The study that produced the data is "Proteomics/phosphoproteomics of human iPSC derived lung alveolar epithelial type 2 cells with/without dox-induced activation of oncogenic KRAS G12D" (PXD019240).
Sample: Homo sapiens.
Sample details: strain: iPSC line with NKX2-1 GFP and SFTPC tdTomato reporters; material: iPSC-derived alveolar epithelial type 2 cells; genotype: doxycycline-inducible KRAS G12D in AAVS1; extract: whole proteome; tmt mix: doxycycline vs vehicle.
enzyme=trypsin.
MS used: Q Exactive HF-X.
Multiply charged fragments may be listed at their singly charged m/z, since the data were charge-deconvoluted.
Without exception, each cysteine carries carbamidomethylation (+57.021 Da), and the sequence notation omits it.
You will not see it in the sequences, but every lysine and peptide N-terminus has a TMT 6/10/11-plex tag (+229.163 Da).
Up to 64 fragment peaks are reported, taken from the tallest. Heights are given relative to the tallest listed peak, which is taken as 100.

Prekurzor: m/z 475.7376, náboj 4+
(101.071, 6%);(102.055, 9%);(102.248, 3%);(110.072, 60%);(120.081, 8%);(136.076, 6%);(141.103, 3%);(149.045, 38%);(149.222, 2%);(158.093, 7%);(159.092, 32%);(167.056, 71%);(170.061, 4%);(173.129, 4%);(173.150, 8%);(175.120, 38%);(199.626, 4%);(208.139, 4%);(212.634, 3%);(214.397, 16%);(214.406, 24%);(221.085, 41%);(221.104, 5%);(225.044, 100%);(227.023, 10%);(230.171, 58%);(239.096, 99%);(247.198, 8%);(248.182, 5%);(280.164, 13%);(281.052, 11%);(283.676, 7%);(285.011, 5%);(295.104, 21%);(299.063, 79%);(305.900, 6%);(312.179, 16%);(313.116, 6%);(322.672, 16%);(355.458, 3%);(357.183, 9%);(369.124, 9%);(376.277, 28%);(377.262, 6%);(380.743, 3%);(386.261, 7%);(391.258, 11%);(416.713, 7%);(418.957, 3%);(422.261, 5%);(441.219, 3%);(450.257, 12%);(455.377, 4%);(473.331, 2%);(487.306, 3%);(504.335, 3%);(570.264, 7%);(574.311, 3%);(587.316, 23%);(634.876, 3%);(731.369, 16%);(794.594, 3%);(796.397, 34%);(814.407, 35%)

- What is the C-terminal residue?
  Arginine, symbol R.

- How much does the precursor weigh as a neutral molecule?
  1898.921 Da, i.e. (m/z − 1.00728) × 4.

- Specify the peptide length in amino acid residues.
  It has 14 residues.

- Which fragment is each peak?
  - E immonium, 102.055
- H immonium, 110.072
- Y immonium, 136.076
- y1-NH3, 158.093
- W immonium, 159.092
- y1, 175.120
- whole tag, 230.171
- y2, 312.179
- b4^2, 322.672
- b5-H2O^2, 357.183
- b6^2, 416.713
- a2, 422.261
- y3, 441.219
- b2, 450.257
- y4, 570.264
- b3, 587.316
- b5, 731.369
- b6-H2O, 814.407

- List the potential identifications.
  GYHGSTVWNVEEHR, firm

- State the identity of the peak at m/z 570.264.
  Ion y4 is the peak at m/z 570.264: the last 4 residues (EEHR), charge 1+.

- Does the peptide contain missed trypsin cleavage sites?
  No site was missed.

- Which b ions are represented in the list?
  b2, b3, b4, b5 and b6.

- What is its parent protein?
  Protein O-mannosyl-transferase 1 (POMT1, Q9Y6A1), residues 501 to 514.